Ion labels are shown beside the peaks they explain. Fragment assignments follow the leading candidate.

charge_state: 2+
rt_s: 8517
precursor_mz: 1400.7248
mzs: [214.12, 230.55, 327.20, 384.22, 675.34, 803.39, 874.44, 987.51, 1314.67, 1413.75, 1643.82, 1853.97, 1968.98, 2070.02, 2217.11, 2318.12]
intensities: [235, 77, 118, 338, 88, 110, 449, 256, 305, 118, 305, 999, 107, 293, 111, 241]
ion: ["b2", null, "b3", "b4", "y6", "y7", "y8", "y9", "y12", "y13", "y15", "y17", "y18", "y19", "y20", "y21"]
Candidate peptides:
  NVLGVTFTDPITEVNNVIAQTEAQAR [99%]
Molecular formula: C121H198N34O42
Calculated mass: 2799.4403 Da
Precursor mass error: -1.9 ppm
Bond coverage: 15 of 25
From protein: 5'-nucleotidase C-terminal domain-containing protein (IGS65_002255, A0AAX1K3E7)
Taxon: Streptococcus mutans
Precursor neutral mass: 2799.435 Da
Order taken from the database: N1-V2, P10-I11, T12-E13, N15-V17, T21-R26

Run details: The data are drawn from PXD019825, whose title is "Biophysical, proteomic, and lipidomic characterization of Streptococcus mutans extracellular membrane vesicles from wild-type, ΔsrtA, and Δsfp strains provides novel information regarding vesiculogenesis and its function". This sample is of Streptococcus mutans serotype C origin. Sample details: material: cytoplasmic membrane; medium: Terleckyj defined medium; genotype: sfp deletion. The peptides come from proteins digested with trypsin. The measurements were made on Q Exactive HF.